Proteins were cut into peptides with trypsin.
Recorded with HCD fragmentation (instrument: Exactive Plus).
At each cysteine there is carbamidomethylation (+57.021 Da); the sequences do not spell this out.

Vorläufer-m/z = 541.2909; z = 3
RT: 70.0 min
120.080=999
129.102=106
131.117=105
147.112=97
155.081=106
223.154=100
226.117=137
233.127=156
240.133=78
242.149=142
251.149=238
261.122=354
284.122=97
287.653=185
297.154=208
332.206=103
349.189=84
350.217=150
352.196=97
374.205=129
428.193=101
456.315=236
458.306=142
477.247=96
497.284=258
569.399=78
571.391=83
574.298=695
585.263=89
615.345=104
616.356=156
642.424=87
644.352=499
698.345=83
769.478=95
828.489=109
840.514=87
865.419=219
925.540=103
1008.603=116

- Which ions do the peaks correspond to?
  - 120.080: Imm-F
- 574.298: y6
- 644.352: b5
- 261.122: y2-NH3
- 497.284: b4
- 251.149: b2
- 865.419: y9
- 297.154: internal-PGAA
- 287.653: y6^2
- 616.356: a5
- 350.217: b3
- 226.117: internal-PGA
- 129.102: y1-H2O
- 155.081: internal-PG
- 332.206: b3-H2O
- 428.193: internal-PGAAM
- 223.154: a2
- 147.112: y1
- 477.247: y5
- 349.189: y3

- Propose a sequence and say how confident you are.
  #1 HLVFFIGSFPGAAMK 99%
Likely also present: LQPYIPAAAELPVLK [z=3] - b2 242.149, y4 456.315, y5 569.399, b5 615.345, y7 769.478, y8 840.514, y10 1008.603